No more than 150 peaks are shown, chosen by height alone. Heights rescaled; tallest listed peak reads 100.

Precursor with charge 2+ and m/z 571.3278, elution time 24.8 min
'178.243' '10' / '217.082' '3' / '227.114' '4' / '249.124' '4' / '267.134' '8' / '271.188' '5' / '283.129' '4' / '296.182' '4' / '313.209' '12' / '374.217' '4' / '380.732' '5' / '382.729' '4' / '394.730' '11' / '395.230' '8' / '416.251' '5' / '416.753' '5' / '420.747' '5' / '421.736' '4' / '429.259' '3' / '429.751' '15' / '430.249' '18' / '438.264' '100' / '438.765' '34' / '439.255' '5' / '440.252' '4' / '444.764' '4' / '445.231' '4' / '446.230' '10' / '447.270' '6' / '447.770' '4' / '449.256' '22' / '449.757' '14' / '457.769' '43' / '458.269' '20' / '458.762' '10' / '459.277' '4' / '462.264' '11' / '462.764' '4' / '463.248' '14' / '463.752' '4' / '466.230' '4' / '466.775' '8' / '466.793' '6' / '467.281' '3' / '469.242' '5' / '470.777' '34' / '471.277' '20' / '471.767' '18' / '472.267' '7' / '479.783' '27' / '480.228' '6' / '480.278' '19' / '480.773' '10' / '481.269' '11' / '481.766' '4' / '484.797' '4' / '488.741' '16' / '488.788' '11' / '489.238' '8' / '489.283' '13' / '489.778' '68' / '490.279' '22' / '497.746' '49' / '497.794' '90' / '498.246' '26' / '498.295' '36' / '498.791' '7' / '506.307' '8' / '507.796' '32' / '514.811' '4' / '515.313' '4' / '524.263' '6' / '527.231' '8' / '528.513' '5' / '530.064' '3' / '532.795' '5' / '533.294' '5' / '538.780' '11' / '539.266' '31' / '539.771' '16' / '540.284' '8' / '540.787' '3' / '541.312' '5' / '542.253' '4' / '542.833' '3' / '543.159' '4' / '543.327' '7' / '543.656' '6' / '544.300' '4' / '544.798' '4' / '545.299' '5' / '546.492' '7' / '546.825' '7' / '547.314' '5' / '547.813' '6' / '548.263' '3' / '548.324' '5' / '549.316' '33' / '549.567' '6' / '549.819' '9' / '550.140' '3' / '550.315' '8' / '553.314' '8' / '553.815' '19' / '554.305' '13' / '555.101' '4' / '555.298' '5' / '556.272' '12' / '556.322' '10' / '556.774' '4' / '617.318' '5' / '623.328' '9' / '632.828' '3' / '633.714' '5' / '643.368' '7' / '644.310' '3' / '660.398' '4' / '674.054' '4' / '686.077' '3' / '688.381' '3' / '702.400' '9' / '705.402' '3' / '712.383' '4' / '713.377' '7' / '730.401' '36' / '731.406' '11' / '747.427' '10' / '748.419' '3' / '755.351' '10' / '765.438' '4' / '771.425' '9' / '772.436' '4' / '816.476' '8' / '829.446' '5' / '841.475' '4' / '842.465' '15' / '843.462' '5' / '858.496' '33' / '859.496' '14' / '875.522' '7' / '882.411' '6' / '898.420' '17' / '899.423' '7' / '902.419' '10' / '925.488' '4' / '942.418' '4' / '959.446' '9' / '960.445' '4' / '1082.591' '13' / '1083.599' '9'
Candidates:
1. RRFSSLKTF: secure
Modifications: none; Monoisotopic mass: 1140.6404 Da; Error: +0.6 ppm; Matched intensity: 22%; Cleavages seen: 5 of 8; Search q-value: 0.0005; Species: Homo sapiens; Order not shown by the fragments: F3-S4, S5-L6
Explained peaks:
| m/z | ion |
|---|---|
| 267.134 | y2 |
| 829.446 | y7 |
| 313.209 | b2 |
| 547.314 | b4 |
| 747.427 | b6 |
| 374.217 | b6^2+ |
| 875.522 | b7 |
| 438.264 | b7^2+ |
| 488.788 | b8^2+ |
| 249.124 | y2-H2O |
| 296.182 | b2-NH3 |
| 617.318 | b5-NH3 |
| 730.401 | b6-NH3 |
| 858.496 | b7-NH3 |
| 429.259 | b7-H2O^2+ |
| 429.751 | b7-NH3^2+ |
| 479.783 | b8-H2O^2+ |
| 480.278 | b8-NH3^2+ |
| 416.251 | int SSLK |
| 438.765 | b7^2+ 13C |
| 731.406 | b6-NH3 13C |
| 859.496 | b7-NH3 13C |

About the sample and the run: The sample comes from Homo sapiens. Conditions of this sample: material: CD34-enriched hematopoietic progenitor cells from mobilized blood; clinical group: benign (no hematological malignancy); extract: HLA class I peptides (W6/32 immunoaffinity); method: nano-LC-MS/MS, Orbitrap Fusion Lumos, CID, positive. The peptides under study were measured in the absence of a protease digestion step. The fragmentation method was CID.